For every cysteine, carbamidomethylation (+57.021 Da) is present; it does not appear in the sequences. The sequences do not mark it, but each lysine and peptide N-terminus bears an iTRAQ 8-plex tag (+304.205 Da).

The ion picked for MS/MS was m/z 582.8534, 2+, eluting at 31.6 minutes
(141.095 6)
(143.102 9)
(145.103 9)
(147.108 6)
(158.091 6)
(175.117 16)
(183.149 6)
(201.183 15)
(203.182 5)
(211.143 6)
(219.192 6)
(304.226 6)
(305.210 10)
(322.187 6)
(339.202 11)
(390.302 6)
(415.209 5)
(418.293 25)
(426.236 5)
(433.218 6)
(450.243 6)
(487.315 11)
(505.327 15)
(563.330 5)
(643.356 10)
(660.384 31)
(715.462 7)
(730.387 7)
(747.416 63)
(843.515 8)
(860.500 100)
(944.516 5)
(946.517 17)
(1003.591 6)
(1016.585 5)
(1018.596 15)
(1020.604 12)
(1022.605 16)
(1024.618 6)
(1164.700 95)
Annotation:
- 175.117: y1 +R
- 322.187: y2 +F
- 450.243: y3 +Q
- 563.330: y4 +L
- 660.384: y5 +P
- 747.416: y6 +S
- 418.293: b1 +I
- 505.327: b2 +S
- 715.462: b4 +PL
- 843.515: b5 +Q
- 158.091: y1-NH3
- 433.218: y3-NH3
- 643.356: y5-NH3
- 730.387: y6-NH3
- 487.315: b2-H2O
- 390.302: a1
- 1164.700: parent
- 339.202: int PLQ
- 426.236: int SPLQ
- 305.210: tag ion
Match: ISPLQFR, high, 95%
Calculated monoisotopic mass: 1163.6969 Da
Matched intensity: 57%
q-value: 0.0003
Observed mass: 1163.692 Da

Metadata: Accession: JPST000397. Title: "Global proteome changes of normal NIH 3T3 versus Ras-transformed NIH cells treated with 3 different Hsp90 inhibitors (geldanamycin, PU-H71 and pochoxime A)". Sample organism: Mus musculus. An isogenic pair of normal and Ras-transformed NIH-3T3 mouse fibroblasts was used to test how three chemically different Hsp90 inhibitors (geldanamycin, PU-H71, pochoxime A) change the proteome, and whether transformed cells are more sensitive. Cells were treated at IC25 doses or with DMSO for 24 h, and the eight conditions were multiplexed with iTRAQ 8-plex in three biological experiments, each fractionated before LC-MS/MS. Experimental condition: material: cultured fibroblast cells; time: 24 h treatment; medium: DMEM with 10% fetal bovine serum; mixed in run: normal NIH-3T3 and Ras-transformed NIH-3T3 cells treated with vehicle (DMSO), geldanamycin, PU-H71 or pochoxime A. Digestion protease: trypsin. Note that the instrument was TripleTOF 5600.